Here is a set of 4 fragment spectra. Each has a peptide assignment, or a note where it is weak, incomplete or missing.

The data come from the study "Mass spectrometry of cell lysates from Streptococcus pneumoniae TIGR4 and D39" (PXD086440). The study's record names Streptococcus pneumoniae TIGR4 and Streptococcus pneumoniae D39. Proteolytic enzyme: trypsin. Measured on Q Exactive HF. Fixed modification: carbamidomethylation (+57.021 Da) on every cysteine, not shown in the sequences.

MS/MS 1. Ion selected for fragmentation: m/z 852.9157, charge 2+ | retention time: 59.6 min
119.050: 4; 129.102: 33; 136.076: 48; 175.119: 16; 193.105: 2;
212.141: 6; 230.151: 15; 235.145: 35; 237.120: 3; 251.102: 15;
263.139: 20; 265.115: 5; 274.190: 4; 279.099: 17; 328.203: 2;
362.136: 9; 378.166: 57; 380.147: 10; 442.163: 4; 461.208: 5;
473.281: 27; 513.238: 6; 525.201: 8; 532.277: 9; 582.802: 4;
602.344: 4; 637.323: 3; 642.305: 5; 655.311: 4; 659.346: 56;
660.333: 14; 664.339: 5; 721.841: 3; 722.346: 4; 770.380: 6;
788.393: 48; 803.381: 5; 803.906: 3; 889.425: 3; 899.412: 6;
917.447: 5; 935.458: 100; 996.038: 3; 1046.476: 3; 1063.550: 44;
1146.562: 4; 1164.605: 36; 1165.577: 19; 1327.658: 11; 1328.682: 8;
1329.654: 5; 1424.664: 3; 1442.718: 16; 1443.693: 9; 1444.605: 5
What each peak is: {"175.119": "y1", "274.190": "y2", "473.281": "y5", "659.346": "y7", "788.393": "y8", "935.458": "y9", "1063.550": "y10", "532.277": "y10²⁺", "1164.605": "y11", "582.802": "y11²⁺", "1327.658": "y12", "664.339": "y12²⁺", "1442.718": "y13", "721.841": "y13²⁺", "803.381": "y14²⁺", "263.139": "b2", "378.166": "b3", "770.380": "b6", "917.447": "b7", "1046.476": "b8", "328.203": "y3-NH3", "1424.664": "y13-H2O", "899.412": "b7-H2O", "235.145": "a2", "212.141": "int. TK-H2O", "230.151": "int. TK", "251.102": "int. YD-CO", "279.099": "int. YD", "362.136": "int. DYT-H2O", "380.147": "int. DYT", "442.163": "int. YDY", "136.076": "immonium Y", "722.346": "y13²⁺ 13C"}
First choice: VYDYTKFEGEGAAVR
P(correct): 0.99
Chemical formula: C77H113N19O25; Intensity explained: 81%; From protein: Enolase (eno, Q04KG2); Organism: Streptococcus pneumoniae; Observed mass: 1703.817 Da

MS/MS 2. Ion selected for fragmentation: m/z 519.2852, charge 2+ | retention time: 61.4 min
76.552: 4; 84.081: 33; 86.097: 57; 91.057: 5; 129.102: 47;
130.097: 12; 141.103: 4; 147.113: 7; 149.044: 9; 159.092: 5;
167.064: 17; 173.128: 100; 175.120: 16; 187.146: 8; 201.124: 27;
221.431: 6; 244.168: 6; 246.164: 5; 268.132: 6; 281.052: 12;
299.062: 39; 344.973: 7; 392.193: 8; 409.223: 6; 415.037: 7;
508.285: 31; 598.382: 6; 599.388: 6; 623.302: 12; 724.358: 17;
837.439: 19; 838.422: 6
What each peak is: {"175.120": "y1", "409.223": "y3", "508.285": "y4", "724.358": "y6", "837.439": "y7", "201.124": "b2", "392.193": "y3-NH3", "173.128": "a2", "86.097": "immonium L/I"}
First choice: SIITDVYAR
P(correct): 0.99
Chemical formula: C46H76N12O15; Intensity explained: 51%; From protein: Enolase (eno, Q04KG2); Organism: Streptococcus pneumoniae; Observed mass: 1036.556 Da

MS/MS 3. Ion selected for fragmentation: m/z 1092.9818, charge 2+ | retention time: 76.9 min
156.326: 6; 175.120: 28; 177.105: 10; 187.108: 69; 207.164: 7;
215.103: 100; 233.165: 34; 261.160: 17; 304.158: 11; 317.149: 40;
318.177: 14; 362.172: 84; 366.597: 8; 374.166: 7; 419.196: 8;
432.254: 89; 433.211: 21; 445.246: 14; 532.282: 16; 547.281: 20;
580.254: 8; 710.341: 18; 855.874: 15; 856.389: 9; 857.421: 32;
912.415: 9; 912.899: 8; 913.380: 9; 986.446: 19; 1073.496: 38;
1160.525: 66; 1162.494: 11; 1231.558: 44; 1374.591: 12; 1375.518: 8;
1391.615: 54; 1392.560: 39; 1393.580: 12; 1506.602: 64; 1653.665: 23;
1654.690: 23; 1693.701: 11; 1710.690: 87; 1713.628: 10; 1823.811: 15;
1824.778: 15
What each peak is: {"175.120": "y1", "304.158": "y2", "432.254": "y3", "547.281": "y4", "710.341": "y5", "857.421": "y6", "986.446": "y7", "1073.496": "y8", "1160.525": "y9", "1231.558": "y10", "1391.615": "y11", "1506.602": "y12", "1653.665": "y13", "1710.690": "y14", "1823.811": "y15", "912.415": "y15²⁺", "215.103": "b2", "362.172": "b3", "532.282": "b5", "1693.701": "y14-NH3", "187.108": "a2", "233.165": "int. FL-CO", "261.160": "int. FL", "433.211": "int. LGFD"}
First choice: DVFLGFDCASSEFYDKER
P(correct): 0.50
Also possible: DVFIGFDCASSEFYDKER (confidence 0.50)
Mass alone cannot separate the I and L versions.
Observed mass: 2183.949 Da

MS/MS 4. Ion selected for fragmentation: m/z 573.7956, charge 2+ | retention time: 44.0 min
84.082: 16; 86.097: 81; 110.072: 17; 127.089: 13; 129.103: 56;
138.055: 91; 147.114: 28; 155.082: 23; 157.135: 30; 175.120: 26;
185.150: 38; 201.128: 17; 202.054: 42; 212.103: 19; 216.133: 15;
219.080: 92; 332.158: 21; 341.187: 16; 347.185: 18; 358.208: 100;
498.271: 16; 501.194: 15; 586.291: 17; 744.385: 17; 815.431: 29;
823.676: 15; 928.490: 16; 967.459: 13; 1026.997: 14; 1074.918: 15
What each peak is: {"147.114": "y1", "358.208": "y3", "744.385": "y7", "815.431": "y8", "219.080": "b2", "332.158": "b3", "129.103": "y1-H2O", "341.187": "y3-NH3", "155.082": "b2-CH4SO", "498.271": "b5-H2O", "212.103": "int. PN", "84.082": "immonium K-NH3", "86.097": "immonium L/I"}
First choice: AM[Oxidation]IALDGTPNK
P(correct): 0.99
Chemical formula: C48H83N13O17S; Intensity explained: 56%; From protein: Enolase (eno, Q04KG2); Organism: Streptococcus pneumoniae; Observed mass: 1145.577 Da